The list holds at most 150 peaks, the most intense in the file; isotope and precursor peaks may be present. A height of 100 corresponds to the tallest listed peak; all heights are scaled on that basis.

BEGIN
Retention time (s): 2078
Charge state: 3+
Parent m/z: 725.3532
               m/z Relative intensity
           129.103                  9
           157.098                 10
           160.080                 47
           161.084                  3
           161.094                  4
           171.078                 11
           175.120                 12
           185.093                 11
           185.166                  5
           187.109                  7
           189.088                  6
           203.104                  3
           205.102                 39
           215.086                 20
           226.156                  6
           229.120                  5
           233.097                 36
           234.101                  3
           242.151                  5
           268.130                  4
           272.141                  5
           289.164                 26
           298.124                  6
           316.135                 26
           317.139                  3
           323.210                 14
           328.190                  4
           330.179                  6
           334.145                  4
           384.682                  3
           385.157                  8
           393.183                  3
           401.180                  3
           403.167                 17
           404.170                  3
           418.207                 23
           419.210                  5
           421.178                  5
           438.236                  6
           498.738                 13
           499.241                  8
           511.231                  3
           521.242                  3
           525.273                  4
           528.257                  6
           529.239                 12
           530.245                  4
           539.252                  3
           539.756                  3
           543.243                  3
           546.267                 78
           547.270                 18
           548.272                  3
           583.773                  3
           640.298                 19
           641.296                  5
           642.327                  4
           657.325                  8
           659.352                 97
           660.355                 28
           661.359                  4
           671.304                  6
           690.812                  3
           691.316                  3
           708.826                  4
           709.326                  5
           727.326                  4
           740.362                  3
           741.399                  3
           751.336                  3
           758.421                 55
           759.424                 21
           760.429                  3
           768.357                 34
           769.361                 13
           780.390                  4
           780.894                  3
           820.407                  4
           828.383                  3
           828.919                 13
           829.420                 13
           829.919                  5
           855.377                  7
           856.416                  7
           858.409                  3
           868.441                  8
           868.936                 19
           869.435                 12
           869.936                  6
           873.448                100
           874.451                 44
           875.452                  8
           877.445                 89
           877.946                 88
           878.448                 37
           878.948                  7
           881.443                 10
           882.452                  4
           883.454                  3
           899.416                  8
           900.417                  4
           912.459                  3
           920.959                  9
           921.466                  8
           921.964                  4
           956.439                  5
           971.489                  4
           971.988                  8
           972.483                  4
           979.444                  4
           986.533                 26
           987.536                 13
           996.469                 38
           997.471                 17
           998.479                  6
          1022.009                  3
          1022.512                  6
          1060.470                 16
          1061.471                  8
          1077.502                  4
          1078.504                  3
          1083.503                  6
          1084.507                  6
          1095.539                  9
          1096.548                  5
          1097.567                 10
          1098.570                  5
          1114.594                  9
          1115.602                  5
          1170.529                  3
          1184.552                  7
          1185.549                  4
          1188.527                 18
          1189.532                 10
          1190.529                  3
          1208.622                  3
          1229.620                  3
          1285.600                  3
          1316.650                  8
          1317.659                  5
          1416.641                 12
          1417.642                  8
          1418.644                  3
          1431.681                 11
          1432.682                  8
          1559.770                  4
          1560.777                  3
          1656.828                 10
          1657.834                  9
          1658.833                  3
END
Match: MTTSPPKDSDQLDVIQENR
Reliability: 99%
Alternative assignments: none in contention
Elemental formula: C89H148N26O35S; Share of listed intensity explained: 79%; Backbone bonds with an ion: 18 of 18; Measured neutral mass: 2173.038 Da
Assigned peaks: 157.098 [int(SP-28)], 161.094 [int(TS-28)], 171.078 [int(TS-18)], 175.120 [y1], 185.093 [int(SP)], 189.088 [int(TS)], 203.104 [int(TT)], 205.102 [a2], 215.086 [b2-18], 226.156 [int(PK)], 229.120 [int(LD)], 233.097 [b2], 234.101 [b2 13C], 242.151 [int(QL)], 289.164 [y2], 316.135 [b3-18], 317.139 [b3-18 13C], 323.210 [int(PPK)], 328.190 [int(LDV)], 330.179 [y5^2+], 334.145 [b3], 393.183 [a4], 401.180 [y3-17], 403.167 [b4-18], 404.170 [b4-18 13C], 418.207 [y3], 419.210 [y3 13C], 421.178 [b4], 438.236 [int(PPKD)], 525.273 [int(PPKDS)], 528.257 [y4-18], 529.239 [y4-17], 530.245 [y4-17 13C], 543.243 [int(PKDSD)], 546.267 [y4], 547.270 [y4 13C], 548.272 [y4 13C2], 640.298 [int(PPKDSD)], 641.296 [int(PPKDSD) 13C], 642.327 [y5-17], 659.352 [y5], 660.355 [y5 13C], 661.359 [y5 13C2], 671.304 [int(PKDSDQ)], 708.826 [b13^2+], 709.326 [b13^2+ 13C], 741.399 [y6-17], 758.421 [y6], 759.424 [y6 13C], 760.429 [y6 13C2], 780.390 [y13^2+], 780.894 [y13^2+ 13C], 820.407 [y14-17^2+], 828.919 [y14^2+], 829.420 [y14^2+ 13C], 829.919 [y14^2+ 13C2], 856.416 [y7-17], 858.409 [b8], 868.441 [y15-18^2+], 868.936 [y15-17^2+], 869.435 [y15-17^2+ 13C], 869.936 [y15-17^2+ 13C2], 873.448 [y7], 874.451 [y7 13C], 875.452 [y7 13C2], 877.445 [y15^2+], 877.946 [y15^2+ 13C], 878.448 [y15^2+ 13C2], 878.948 [y15^2+ 13C3], 920.959 [y16^2+], 921.466 [y16^2+ 13C], 921.964 [y16^2+ 13C2], 971.489 [y17^2+], 971.988 [y17^2+ 13C], 972.483 [y17^2+ 13C2], 986.533 [y8], 987.536 [y8 13C], 1022.009 [y18^2+], 1022.512 [y18^2+ 13C], 1060.470 [b10], 1061.471 [b10 13C], 1097.567 [y9-17], 1098.570 [y9-17 13C], 1114.594 [y9], 1115.602 [y9 13C], 1188.527 [b11], 1189.532 [b11 13C], 1190.529 [b11 13C2], 1229.620 [y10], 1316.650 [y11], 1317.659 [y11 13C], 1416.641 [b13], 1417.642 [b13 13C], 1418.644 [b13 13C2], 1431.681 [y12], 1432.682 [y12 13C], 1559.770 [y13], 1560.777 [y13 13C], 1656.828 [y14], 1657.834 [y14 13C], 1658.833 [y14 13C2]

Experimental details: The digest was prepared with trypsin. The mass spectrometer used was Orbitrap Exploris 480, with HCD as the fragmentation method.